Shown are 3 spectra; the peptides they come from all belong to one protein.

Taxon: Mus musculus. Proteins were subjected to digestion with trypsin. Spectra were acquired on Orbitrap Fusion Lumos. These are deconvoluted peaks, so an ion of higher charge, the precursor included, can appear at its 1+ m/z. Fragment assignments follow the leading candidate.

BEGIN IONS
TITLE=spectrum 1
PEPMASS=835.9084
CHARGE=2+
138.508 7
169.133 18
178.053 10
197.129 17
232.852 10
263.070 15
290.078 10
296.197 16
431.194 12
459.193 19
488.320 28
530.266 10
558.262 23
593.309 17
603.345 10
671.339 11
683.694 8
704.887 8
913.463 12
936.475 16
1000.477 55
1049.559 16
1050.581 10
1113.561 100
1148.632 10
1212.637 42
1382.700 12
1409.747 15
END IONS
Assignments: [(488.320, "y4"), (603.345, "y5"), (913.463, "y7"), (1000.477, "y8"), (1113.561, "y9"), (1212.637, "y10"), (704.887, "y12++"), (263.070, "b2"), (459.193, "b4"), (558.262, "b5"), (671.339, "b6"), (936.475, "y8-CH4SO"), (1049.559, "y9-CH4SO"), (1148.632, "y10-CH4SO"), (431.194, "a4"), (530.266, "a5"), (169.133, "int(PV-CO)"), (197.129, "int(PV)"), (296.197, "int(PVV)")]
Call: M[Oxidation]DPVVLSYM[Oxidation]DSLLR (confident, 99%)

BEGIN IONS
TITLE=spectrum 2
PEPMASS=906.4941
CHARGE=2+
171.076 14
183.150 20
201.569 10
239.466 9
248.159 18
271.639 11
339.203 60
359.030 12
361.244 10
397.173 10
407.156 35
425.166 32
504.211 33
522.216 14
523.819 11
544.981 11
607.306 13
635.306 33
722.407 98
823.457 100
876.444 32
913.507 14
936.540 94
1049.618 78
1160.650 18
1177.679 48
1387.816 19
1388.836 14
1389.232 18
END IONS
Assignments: [(248.159, "y2"), (361.244, "y3"), (722.407, "y6"), (823.457, "y7"), (936.540, "y8"), (1049.618, "y9"), (1177.679, "y10"), (1387.816, "y12"), (425.166, "b4"), (522.216, "b5"), (635.306, "b6"), (876.444, "b8"), (1160.650, "y10-NH3"), (407.156, "b4-H2O"), (504.211, "b5-H2O"), (397.173, "a4"), (607.306, "a6"), (339.203, "int(PLQ)")]
Call: [Gln->pyro-Glu]-QPESPLQLLTPTYITK (confident, 99%)

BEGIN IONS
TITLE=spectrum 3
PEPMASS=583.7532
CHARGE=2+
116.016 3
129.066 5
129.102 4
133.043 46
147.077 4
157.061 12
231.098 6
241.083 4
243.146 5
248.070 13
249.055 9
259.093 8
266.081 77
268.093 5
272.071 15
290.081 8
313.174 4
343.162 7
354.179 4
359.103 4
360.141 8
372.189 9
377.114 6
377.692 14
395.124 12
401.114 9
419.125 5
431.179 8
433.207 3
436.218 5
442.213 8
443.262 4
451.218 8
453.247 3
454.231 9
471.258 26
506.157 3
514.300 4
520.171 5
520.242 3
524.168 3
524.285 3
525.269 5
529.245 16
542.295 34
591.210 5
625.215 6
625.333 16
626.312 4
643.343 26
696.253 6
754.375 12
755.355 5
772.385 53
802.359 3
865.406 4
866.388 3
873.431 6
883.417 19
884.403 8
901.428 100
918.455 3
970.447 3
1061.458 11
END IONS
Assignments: [(266.081, "y2"), (395.124, "y3"), (524.168, "y4"), (625.215, "y5"), (696.253, "y6"), (243.146, "b2"), (372.189, "b3"), (471.258, "b4"), (542.295, "b5"), (643.343, "b6"), (772.385, "b7"), (901.428, "b8"), (451.218, "b8++"), (1061.458, "b9"), (248.070, "y2-H2O"), (377.114, "y3-H2O"), (506.157, "y4-H2O"), (354.179, "b3-H2O"), (453.247, "b4-H2O"), (454.231, "b4-NH3"), (524.285, "b5-H2O"), (525.269, "b5-NH3"), (625.333, "b6-H2O"), (626.312, "b6-NH3"), (313.174, "b6-H2O++"), (754.375, "b7-H2O"), (755.355, "b7-NH3"), (377.692, "b7-H2O++"), (883.417, "b8-H2O"), (884.403, "b8-NH3"), (442.213, "b8-H2O++"), (443.262, "a4"), (514.300, "a5"), (873.431, "a8"), (231.098, "int(TE)"), (241.083, "int(EE-H2O)"), (259.093, "int(EE)"), (272.071, "int(EC[Carbamidomethyl]-H2O)"), (290.081, "int(EC[Carbamidomethyl])"), (343.162, "int(NEV)"), (360.141, "int(TEE)"), (401.114, "int(EEC[Carbamidomethyl]-H2O)"), (419.125, "int(EEC[Carbamidomethyl])"), (431.179, "int(ATEE)"), (520.171, "int(TEEC[Carbamidomethyl])"), (133.043, "imm(C(cam))")]
Call: KNEVATEEC[Carbamidomethyl]S (confident, 99%)

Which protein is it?
Sentrin-specific protease 8 (Senp8, Q9D2Z4).

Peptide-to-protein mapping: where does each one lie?
MDPVVLSYMDSLLR (1-14), QPESPLQLLTPTYITK (182-197), KNEVATEECS (212-221).

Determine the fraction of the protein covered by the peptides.
They cover 18% of the protein, 40 of its 221 residues.